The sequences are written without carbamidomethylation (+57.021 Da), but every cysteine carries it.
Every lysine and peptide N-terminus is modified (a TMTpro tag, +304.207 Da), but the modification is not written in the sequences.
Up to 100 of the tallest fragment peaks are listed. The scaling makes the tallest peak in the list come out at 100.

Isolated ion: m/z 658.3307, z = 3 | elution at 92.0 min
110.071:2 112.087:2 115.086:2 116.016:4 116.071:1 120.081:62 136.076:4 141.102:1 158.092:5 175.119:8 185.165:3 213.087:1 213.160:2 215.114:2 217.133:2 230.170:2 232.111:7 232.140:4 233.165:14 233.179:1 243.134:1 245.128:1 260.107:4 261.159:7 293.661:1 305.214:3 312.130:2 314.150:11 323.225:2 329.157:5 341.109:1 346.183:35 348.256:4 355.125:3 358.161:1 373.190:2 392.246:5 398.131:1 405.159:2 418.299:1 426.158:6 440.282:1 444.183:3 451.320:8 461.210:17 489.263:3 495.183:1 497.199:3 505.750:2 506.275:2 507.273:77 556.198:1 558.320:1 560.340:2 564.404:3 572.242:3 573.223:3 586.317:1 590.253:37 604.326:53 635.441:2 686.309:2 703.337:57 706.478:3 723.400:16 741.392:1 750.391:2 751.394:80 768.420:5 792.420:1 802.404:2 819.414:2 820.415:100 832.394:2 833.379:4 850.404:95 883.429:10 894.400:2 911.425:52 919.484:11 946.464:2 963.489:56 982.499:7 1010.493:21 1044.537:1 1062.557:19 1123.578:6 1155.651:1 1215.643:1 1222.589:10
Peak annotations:
ion	m/z
y1	175.119
y2	232.140
y3	346.183
y4	461.210
y5	590.253
y6	703.337
y7	850.404
y8	963.489
y9	1062.557
y10	1222.589
b1	392.246
b2	507.273
b3	604.326
b4	751.394
b5	911.425
b6	1010.493
b7	1123.578
y1-NH3	158.092
y2-NH3	215.114
y3-NH3	329.157
y4-NH3	444.183
y5-H2O	572.242
y5-NH3	573.223
y6-NH3	686.309
y7-H2O	832.394
y7-NH3	833.379
y8-NH3	946.464
y9-H2O	1044.537
b2-H2O	489.263
b3-H2O	586.317
a4	723.400
a5	883.429
a6	982.499
int VL-CO	185.165
int DP	213.087
int VL	213.160
int PF-CO	217.133
int CV-CO	232.111
int LF-CO	233.165
int IE	243.134
int PF	245.128
int CV	260.107
int LF	261.159
int IED	358.161
int CVL	373.190
int PFC	405.159
R-NH3 immonium	112.087
F immonium	120.081
intact tag	305.214
Putative peptide: SDPFCVLFIEDNGR
Reliability: 99%
Competing matches: none
Elemental formula: C81[13C]7H134N20[15N]2O27S
Monoisotopic mass: 1971.9685 Da
Intensity explained: 80%
Observed mass: 1971.970 Da
Order not fixed by the main ion series: none

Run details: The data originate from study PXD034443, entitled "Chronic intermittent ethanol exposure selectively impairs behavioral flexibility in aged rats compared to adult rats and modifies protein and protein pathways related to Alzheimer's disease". The specimen is from Rattus norvegicus. enzyme=trypsin. Note that the instrument was Q Exactive HF.